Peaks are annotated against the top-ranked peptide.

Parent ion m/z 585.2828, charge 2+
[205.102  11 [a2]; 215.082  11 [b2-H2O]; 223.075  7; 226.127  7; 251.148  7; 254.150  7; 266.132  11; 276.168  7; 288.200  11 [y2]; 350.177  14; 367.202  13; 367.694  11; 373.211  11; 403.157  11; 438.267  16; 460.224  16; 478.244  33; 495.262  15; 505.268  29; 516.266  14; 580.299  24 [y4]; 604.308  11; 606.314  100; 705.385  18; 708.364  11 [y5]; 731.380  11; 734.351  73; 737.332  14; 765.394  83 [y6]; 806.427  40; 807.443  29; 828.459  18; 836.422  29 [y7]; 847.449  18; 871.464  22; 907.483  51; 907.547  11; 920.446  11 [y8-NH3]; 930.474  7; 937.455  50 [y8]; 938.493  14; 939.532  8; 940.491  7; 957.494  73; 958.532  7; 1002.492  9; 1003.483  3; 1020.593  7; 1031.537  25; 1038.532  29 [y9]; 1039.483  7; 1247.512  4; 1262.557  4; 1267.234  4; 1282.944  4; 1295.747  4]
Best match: MTTAGQYELR
Posterior probability: 0.99
Calculated monoisotopic mass: 1168.5547 Da
Mass error: -3.1 ppm
Measured neutral mass: 1168.551 Da
Order not shown by the fragments: Y7-E8, L9-R10

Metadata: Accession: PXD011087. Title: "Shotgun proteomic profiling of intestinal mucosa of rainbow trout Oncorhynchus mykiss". Material from Oncorhynchus mykiss was analysed. Sample conditions: material: posterior intestinal mucosa; treatment: mock exposure (sterile tryptic soya broth); time: 3 days post exposure; extract: FASP tryptic digest. The digesting enzyme was trypsin. The experiment used TripleTOF 5600 as its mass spectrometer.